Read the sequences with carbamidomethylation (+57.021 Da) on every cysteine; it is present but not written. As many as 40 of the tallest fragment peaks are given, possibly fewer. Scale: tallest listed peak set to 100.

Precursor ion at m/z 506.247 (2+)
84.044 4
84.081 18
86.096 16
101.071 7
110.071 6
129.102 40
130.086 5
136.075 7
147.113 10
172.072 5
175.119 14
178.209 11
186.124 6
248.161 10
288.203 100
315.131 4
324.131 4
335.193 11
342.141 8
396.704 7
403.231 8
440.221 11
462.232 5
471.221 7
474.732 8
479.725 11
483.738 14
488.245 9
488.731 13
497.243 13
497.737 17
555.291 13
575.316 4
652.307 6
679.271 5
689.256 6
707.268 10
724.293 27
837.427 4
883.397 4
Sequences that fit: {"KT(ph)IDADLR": "99%"}
Elemental formula: C39H71N12O17P
Calculated monoisotopic mass: 1010.4798 Da
Intensity explained: 47%
Cleavages seen: 4 of 7
Measured neutral mass: 1010.479 Da
Interpreted peaks:
84.081,imm K-NH3
86.096,imm L/I
175.119,y1
288.203,y2
403.231,y3
497.243,prec-H2O 2+
497.737,prec-NH3 2+
707.268,b6-NH3
724.293,b6
883.397,y7

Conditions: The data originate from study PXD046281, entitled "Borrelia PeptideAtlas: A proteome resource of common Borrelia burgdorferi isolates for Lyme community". Source organism: Borreliella burgdorferi. Recorded for this sample: run type: fraction series; strain: B31-5A4; extract: total proteome, high pH reversed-phase fractionation; fraction: fraction 9.